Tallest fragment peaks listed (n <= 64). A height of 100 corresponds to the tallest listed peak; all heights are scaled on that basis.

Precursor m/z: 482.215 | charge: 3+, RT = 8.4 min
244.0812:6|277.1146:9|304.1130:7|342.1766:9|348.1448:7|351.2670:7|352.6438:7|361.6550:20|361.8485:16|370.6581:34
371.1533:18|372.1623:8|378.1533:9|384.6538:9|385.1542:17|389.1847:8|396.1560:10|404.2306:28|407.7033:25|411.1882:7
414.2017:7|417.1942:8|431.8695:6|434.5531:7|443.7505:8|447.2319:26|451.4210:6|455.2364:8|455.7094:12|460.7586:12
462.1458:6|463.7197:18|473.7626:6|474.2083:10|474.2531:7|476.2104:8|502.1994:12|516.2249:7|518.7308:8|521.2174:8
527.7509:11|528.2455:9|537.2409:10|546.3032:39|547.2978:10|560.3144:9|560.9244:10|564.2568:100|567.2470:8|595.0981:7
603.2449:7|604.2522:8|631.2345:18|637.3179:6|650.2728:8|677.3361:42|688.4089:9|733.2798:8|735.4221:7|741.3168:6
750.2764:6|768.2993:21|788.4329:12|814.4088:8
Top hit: C[Pyro-carbamidomethyl]TKEEHLC[Carbamidomethyl]TQR [65%]
Measured neutral mass: 1443.623 Da
Fragment assignments: 384.6538 -> b6(2+) | 404.2306 -> y3 | 407.7033 -> y6(2+) | 463.7197 -> y7-NH3(2+) | 476.2104 -> parent-H2O(3+) | 502.1994 -> b4 | 521.2174 -> b8(2+) | 527.7509 -> y8-H2O(2+) | 564.2568 -> y4 | 603.2449 -> a5 | 631.2345 -> b5 | 677.3361 -> y5 | 750.2764 -> b6-H2O | 768.2993 -> b6 | 814.4088 -> y6

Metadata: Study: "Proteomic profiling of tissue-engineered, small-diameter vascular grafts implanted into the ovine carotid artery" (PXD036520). Taxon: Ovis aries. The peptides result from digestion with trypsin. Spectrometer: timsTOF Pro.